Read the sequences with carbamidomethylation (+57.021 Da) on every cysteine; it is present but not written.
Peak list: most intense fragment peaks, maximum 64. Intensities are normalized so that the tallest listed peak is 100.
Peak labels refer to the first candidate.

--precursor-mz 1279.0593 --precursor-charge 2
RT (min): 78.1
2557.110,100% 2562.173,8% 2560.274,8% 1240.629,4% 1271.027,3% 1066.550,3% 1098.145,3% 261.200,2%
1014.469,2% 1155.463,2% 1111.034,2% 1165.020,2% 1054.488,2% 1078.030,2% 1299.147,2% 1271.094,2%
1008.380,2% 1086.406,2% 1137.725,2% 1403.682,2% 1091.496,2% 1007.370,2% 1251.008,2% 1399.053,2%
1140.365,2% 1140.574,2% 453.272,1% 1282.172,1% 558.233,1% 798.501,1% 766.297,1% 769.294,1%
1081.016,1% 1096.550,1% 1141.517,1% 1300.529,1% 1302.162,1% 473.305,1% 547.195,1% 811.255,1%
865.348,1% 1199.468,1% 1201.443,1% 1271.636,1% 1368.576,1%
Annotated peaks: 1007.370 (b9) | 1008.380 (b9 iso1) | 1054.488 (y8) | 1141.517 (y9) | 1165.020 (y19(2+)) | 1403.682 (y11)
Leading candidate: NNMGEENAFFYVSSSEWNLYR
Assignment confidence: fairly confident
Modified residues: none | Molecular formula: C114H157N29O37S | Theoretical neutral mass: 2556.1016 Da | Precursor mass error: +1.0 ppm | Explained intensity: 5% | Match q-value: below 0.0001 | Neutral mass: 2556.104 Da | Stretches of unproven order: M3-F9, Y11-V12, S14-R21

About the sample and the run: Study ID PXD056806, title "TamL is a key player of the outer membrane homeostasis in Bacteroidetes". Sample source (organism): Flavobacterium johnsoniae. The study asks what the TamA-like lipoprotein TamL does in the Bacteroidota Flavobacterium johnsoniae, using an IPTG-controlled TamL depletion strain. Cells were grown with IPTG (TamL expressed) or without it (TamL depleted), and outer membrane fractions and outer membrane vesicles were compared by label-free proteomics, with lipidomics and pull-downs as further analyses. Experimental condition: medium: CYE medium. Digestion enzyme: trypsin. MS/MS acquired on timsTOF Pro.